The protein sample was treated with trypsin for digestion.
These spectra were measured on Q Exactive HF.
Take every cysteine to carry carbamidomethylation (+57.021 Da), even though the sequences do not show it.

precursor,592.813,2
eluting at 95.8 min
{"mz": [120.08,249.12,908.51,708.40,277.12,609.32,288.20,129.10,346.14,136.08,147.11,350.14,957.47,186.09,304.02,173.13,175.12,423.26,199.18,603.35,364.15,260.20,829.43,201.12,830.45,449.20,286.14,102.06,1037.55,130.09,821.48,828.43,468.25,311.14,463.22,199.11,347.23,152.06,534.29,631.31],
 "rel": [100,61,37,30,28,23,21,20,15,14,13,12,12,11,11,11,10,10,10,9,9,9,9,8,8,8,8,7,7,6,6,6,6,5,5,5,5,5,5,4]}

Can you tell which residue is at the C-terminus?
Lysine, K.

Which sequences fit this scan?
FESIVGEYIK (very strong)

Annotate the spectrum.
147.11: y1
260.20: y2
423.26: y3
609.32: y5
708.40: y6
821.48: y7
908.51: y8
1037.55: y9
277.12: b2
364.15: b3
129.10: y1-18
130.09: y1-17
534.29: y4-18
346.14: b3-18
249.12: a2
173.13: internal SI-28
201.12: internal SI
286.14: internal VGE
350.14: internal GEY
463.22: internal GEYI
102.06: imm. E
120.08: imm. F
136.08: imm. Y

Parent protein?
Calcineurin-like phosphoesterase domain-containing protein (HCBAA847_1428, A0AAI8MN65), residues 92 to 101.

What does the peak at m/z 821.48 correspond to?
For m/z 821.48, the assignment is y7: the last 7 residues (IVGEYIK), charge 1+.

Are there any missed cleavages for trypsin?
Count: 0.

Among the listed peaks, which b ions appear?
b2 and b3.